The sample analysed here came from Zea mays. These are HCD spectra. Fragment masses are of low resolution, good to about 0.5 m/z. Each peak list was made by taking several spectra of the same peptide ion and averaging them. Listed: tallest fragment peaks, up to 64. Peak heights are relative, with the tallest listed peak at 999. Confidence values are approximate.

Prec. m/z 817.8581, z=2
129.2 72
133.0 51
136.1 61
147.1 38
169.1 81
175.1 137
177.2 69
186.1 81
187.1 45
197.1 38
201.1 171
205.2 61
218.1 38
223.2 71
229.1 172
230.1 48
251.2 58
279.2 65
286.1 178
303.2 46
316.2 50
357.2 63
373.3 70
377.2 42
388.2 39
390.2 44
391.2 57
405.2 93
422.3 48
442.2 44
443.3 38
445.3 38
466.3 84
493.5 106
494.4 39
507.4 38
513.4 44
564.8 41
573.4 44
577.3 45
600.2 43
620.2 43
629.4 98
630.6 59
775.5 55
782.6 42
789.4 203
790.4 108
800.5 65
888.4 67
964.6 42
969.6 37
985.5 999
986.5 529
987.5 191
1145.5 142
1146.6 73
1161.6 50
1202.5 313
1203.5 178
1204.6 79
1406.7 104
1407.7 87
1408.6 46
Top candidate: VEGFGC(+57.02)PVC(+57.02)YYQR (confidence 0.99)
Theoretical neutral mass: 1633.7017 Da
Cleavages seen: 11 of 12
Order not fixed by the main ion series: V1-E2
Explained peaks: 136.1 = immonium Y, 175.1 = y1, 201.1 = a2, 229.1 = b2, 286.1 = b3, 303.2 = y2, 405.2 = a4, 466.3 = y3, 493.5 = y7(2+), 573.4 = y8(2+), 629.4 = y4, 789.4 = y5, 790.4 = y5 M+1, 888.4 = y6, 985.5 = y7, 986.5 = y7 M+1, 1145.5 = y8, 1146.6 = y8 M+1, 1202.5 = y9, 1203.5 = y9 M+1, 1406.7 = y11, 1407.7 = y11 M+1